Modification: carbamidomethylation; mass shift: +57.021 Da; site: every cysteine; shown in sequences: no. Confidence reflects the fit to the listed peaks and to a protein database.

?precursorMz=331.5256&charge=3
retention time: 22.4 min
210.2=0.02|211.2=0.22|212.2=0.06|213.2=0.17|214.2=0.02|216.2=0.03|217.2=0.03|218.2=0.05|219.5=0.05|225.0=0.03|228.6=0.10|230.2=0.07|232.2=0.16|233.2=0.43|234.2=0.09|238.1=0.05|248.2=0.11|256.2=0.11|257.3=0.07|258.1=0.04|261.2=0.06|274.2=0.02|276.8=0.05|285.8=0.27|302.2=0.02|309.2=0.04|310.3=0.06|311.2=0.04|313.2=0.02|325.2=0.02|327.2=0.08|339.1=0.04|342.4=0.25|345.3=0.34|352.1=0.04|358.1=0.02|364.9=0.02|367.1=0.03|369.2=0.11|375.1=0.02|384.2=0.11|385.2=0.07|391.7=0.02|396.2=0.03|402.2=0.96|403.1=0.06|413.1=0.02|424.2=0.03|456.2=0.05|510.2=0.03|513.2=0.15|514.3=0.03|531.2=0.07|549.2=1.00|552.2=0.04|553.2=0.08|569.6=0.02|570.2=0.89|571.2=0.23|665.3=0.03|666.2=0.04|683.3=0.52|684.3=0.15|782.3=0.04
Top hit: PLVLGGSHGR
How sure: firm, 99%
Modified residues: none
Formula: C43H73N15O12
Precursor mass error: -1.3 ppm
Bonds covered: 7 of 9
From protein: Cryptic catabolic NAD-specific glutamate dehydrogenase GudB (gudB, P50735)
Residues the ladder does not order: P1-L2, G9-R10
Ion assignments: 232.2 (y2), 369.2 (y3), 456.2 (y4), 513.2 (y5), 570.2 (y6), 285.8 (y6^2+), 683.3 (y7), 342.4 (y7^2+), 782.3 (y8), 211.2 (b2), 310.3 (b3), 248.2 (y5-18^2+), 228.6 (y4^2+ or y7^3+), 514.3 (y5 isotope), 571.2 (y6 isotope), 684.3 (y7 isotope)

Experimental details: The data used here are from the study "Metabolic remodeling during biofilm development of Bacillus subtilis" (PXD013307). Species sampled: Bacillus subtilis subsp. subtilis NCIB 3610 = ATCC 6051 = DSM 10. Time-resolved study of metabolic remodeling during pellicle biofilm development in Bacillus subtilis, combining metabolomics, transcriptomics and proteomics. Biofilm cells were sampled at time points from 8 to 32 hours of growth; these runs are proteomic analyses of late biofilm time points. Sample details: strain: NCIB 3610; material: pellicle biofilm cells; time: 32 h. The peptides come from proteins digested with trypsin. The data were collected using HCD fragmentation. Fragment masses are of low resolution, good to about 0.5 m/z.